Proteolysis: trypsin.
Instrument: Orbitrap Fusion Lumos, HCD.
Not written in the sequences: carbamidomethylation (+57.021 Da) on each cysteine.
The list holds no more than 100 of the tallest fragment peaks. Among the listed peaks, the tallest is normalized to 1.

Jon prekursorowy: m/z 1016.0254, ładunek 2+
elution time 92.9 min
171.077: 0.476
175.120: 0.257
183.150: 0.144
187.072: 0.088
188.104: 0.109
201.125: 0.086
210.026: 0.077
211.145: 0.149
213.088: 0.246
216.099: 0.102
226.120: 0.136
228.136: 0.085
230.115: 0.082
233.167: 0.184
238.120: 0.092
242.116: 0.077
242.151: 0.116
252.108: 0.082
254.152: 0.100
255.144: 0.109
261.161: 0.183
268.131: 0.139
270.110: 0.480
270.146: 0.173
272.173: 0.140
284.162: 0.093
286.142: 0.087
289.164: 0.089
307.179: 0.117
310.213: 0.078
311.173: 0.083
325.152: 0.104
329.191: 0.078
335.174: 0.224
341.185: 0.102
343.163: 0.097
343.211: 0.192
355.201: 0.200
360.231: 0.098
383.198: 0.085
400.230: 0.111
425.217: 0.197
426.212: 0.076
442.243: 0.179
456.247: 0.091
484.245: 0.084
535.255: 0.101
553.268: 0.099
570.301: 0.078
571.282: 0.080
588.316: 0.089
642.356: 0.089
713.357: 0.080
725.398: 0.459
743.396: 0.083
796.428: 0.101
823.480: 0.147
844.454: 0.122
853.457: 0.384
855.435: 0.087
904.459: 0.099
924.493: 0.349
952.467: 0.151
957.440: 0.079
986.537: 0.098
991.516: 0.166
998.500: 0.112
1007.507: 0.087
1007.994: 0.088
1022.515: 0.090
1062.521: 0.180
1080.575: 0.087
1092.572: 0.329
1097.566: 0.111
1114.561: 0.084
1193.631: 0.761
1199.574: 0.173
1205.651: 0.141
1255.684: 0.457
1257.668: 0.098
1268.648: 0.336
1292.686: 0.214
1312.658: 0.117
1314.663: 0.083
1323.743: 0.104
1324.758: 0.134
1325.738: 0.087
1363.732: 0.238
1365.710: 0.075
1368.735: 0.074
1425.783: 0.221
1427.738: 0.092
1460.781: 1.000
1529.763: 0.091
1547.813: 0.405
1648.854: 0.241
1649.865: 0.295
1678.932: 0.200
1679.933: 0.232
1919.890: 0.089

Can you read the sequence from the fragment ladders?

Precursor (2+) at m/z 1016.0254: neutral mass 2030.036 Da.

y fragments, read from the C-terminus, starting with one water and one proton (19.018):
y1 175.120: +156.102 = R
y2 272.173: +97.053 = P
y3 343.211: +71.038 = A
y? 642.356: +299.145 = a gap that fits L/I + W (order open)
y? 743.396: +101.040 = T
y? 844.454: +101.058 = T
y? 991.516: +147.062 = F
y? 1092.572: +101.056 = T
y? 1205.651: +113.079 = L/I
y? 1292.686: +87.035 = S
y? 1363.732: +71.046 = A
y? 1460.781: +97.049 = P
y? 1547.813: +87.032 = S
y? 1648.854: +101.041 = T
What is left from the last y ion to MH+: 382.19 = an open gap

For the b series, read from the N-terminus and start from a proton (1.007):
b? 270.110: +269.103 = an open gap
b? 383.198: +113.088 = L/I
b? 484.245: +101.047 = T
b? 571.282: +87.037 = S

Combined: (269.103 Da)LTSPASLTFTT(299.145 Da)APR. These steps give only the mass of each gap. Read L as L or I.

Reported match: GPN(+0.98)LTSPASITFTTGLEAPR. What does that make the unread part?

269.103 = GPN(+0.98) (calculated 269.101)
299.145 = GLE (calculated 299.148)
The whole peptide comes to 2030.032 Da, against 2030.036 measured.

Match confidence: 95%
Assigned peaks:
mz,ion
175.12,y1
272.17,y2
343.21,y3
642.36,y6
743.40,y7
844.45,y8
991.52,y9
1092.57,y10
1205.65,y11
1292.69,y12
1363.73,y13
1460.78,y14
1547.81,y15
1648.85,y16
270.11,b3
383.20,b4
484.25,b5
571.28,b6
255.14,y2-NH3
725.40,y7-H2O
553.27,b6-H2O
1022.52,b11-H2O
242.12,a3
355.20,a4
456.25,a5
1007.51,parent-NH3 2+
268.13,int(TSP-H2O)
286.14,int(TSP)
343.16,int(SPAS)
1649.87,y16 isotope